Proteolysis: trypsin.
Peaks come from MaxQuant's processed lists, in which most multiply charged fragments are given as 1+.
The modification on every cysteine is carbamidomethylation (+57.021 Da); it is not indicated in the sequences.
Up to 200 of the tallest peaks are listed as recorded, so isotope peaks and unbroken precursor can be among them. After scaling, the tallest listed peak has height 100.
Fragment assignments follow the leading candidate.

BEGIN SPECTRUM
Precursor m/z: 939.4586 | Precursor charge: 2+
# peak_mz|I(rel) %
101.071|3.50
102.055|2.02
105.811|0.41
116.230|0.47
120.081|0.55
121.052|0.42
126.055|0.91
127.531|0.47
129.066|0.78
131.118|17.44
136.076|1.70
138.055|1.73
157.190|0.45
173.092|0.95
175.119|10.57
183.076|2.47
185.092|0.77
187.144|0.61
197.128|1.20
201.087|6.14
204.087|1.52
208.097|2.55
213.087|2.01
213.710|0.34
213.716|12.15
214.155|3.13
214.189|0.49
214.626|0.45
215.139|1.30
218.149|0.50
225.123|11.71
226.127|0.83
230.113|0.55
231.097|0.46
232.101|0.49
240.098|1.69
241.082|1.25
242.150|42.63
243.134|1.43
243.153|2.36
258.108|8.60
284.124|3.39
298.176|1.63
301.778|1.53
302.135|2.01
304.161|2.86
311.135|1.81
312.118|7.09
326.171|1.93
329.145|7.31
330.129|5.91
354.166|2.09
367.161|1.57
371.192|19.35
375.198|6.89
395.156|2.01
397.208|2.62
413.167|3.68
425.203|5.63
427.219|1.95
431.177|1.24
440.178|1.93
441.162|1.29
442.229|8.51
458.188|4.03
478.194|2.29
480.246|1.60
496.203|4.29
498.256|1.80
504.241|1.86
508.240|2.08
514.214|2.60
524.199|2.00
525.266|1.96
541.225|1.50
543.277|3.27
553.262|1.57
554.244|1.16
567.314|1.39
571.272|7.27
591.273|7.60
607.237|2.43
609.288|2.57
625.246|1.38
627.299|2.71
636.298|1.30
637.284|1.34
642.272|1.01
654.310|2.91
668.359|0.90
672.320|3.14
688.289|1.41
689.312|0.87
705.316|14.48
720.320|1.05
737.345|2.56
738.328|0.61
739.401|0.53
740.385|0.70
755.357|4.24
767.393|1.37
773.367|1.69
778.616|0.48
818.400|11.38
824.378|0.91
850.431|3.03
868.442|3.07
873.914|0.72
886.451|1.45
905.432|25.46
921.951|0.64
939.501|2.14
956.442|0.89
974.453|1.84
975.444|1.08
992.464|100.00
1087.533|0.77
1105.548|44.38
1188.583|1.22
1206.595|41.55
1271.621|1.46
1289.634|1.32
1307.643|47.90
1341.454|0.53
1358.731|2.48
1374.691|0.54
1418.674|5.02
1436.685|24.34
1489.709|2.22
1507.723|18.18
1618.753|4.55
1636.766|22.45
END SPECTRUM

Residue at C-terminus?
Arginine (R)

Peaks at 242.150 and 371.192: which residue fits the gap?
Subtraction gives 129.042, which matches the residue mass of glutamate (E) (129.043).

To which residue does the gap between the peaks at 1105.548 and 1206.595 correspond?
Gap of 101.047 observed, consistent with residue mass 101.048 for threonine (T).

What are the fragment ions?
y1 +R = 175.119, y2 +E = 304.161, y3 +A = 375.198, y4 +E = 504.241, y5 +S = 591.273, y6 +N = 705.316, y7 +L = 818.400, y8 +S = 905.432, y9 +S = 992.464, y10 +I = 1105.548, y11 +T = 1206.595, y12 +T = 1307.643, y13 +E = 1436.685, y14 +A = 1507.723, y15 +E = 1636.766, b2 +LQ = 242.150, b3 +E = 371.192, b4 +A = 442.229, b5 +E = 571.272, b6 +T = 672.320, b7 +T = 773.367, b8 +I = 886.451, y6-NH3 = 688.289, y9-H2O = 974.453, y9-NH3 = 975.444, y10-H2O = 1087.533, y11-H2O = 1188.583, y12-H2O = 1289.634, y13-H2O = 1418.674, y14-H2O = 1489.709, y15-H2O = 1618.753, y16-H2O 2+ = 873.914, b2-NH3 = 225.123, b3-NH3 = 354.166, b4-NH3 = 425.203, b5-H2O = 553.262, b5-NH3 = 554.244, b6-H2O = 654.310, b7-H2O = 755.357, b8-H2O = 868.442, a2 = 214.155, a5 = 543.277, internal-EA-CO = 173.092, internal-EA-H2O = 183.076, internal-TI-CO = 187.144, internal-TI-H2O = 197.128, internal-EA = 201.087, internal-ET-H2O = 213.087, internal-TI = 215.139, internal-QE-CO = 230.113, internal-ET = 231.097, internal-QE-H2O = 240.098, internal-QE = 258.108, internal-AET-H2O = 284.124, internal-AET = 302.135, internal-QEA-H2O = 311.135, internal-EAE-H2O = 312.118, internal-QEA = 329.145, internal-EAE = 330.129, internal-EAET = 431.177, internal-QEAE = 458.188, Q immonium = 101.071, E immonium = 102.055, b2-NH3 13C = 226.127, b2 13C = 243.153

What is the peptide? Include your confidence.
LQEAETTISSLNSEAER
Estimated probability: 99%
Also possible: -